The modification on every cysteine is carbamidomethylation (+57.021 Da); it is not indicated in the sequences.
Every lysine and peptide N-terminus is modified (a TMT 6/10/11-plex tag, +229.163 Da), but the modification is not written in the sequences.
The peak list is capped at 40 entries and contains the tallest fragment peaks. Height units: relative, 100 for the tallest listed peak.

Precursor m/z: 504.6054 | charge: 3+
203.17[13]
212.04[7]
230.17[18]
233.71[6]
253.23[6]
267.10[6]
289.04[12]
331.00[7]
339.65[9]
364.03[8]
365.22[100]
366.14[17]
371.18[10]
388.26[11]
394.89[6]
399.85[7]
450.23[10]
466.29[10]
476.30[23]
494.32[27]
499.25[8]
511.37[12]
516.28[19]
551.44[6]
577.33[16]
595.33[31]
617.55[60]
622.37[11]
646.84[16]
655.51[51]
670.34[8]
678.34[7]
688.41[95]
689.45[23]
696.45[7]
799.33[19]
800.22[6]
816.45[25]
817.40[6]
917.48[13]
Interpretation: TTYTQATQNVR (0.99)
Precursor mass error: +0.1 ppm; Intensity explained: 46%; Cleavages seen: 6 of 10; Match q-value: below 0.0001; Measured neutral mass: 1510.794 Da; Residues whose order the peaks leave open: T1-Y3, N9-R11
Assigned peaks: y3+ at 388.26; y4+ at 516.28; y5+ at 617.55; y6+ at 688.41; y7+ at 816.45; y8+ at 917.48; b3+ at 595.33; b4+ at 696.45; y3-NH3+ at 371.18; y6-H2O+ at 670.34; y7-H2O++ at 399.85; y8-H2O++ at 450.23; b3-H2O+ at 577.33; b4-H2O+ at 678.34; y6+ M+1 at 689.45; y7+ M+1 at 817.40

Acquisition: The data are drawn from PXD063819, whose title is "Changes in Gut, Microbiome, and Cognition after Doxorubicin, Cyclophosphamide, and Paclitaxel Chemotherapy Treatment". The sample under study is from Mus musculus. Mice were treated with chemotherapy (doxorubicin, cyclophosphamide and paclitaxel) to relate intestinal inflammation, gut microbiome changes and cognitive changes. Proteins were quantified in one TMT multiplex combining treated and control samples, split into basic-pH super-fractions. The protease here was trypsin. Mass spectrometer: Orbitrap Eclipse. MS2 resolution: low (0.5 m/z tolerance).